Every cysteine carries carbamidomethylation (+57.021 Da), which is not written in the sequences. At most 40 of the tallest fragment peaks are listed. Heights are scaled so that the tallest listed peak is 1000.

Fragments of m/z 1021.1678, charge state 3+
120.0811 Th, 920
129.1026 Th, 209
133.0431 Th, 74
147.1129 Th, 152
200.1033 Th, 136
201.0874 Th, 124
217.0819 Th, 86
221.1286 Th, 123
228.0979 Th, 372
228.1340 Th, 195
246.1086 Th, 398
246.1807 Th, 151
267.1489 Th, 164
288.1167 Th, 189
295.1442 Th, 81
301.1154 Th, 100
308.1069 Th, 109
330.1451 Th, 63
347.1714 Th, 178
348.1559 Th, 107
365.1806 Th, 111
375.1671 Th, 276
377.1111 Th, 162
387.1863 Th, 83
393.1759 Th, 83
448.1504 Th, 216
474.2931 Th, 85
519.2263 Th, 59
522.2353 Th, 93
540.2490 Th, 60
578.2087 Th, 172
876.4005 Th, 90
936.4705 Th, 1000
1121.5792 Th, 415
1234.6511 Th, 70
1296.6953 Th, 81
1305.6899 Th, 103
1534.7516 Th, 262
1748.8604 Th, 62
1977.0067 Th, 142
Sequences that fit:
1) SGTFFCSEAVVQTINDALGKPYSDDIVK	90%
Chemical formula: C135H209N33O46S | Precursor error: +2.1 ppm | Bond coverage: 11 of 27 | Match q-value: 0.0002 | Neutral mass: 3060.482 Da
Peaks accounted for: 120.08 (immonium F), 129.10 (y1-H2O), 133.04 (immonium C(cam)), 147.11 (y1), 201.09 (EA internal), 217.08 (SE internal), 228.10 (b3-H2O), 228.13 (VQ internal), 246.11 (b3), 246.18 (y2), 267.15 (FF-CO internal), 288.12 (SEA internal), 295.14 (FF internal), 301.12 (NDA internal), 308.11 (FC internal), 330.15 (PYS-H2O internal), 348.16 (PYS internal), 365.18 (a4), 375.17 (b4-H2O), 377.11 (CSE internal), 387.19 (SEAV internal), 393.18 (b4), 448.15 (CSEA internal), 474.29 (y4), 522.24 (b5-H2O), 540.25 (b5), 578.21 (PYSDD internal), 936.47 (y8), 1121.58 (y10), 1234.65 (y11), 1305.69 (y12), 1534.75 (y14)

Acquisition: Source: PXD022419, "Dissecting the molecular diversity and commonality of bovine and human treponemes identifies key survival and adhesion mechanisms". Conditions of this sample: organism: Treponema pedis; material: cell pellet. The proteins had been digested by trypsin. The data come from Q Exactive.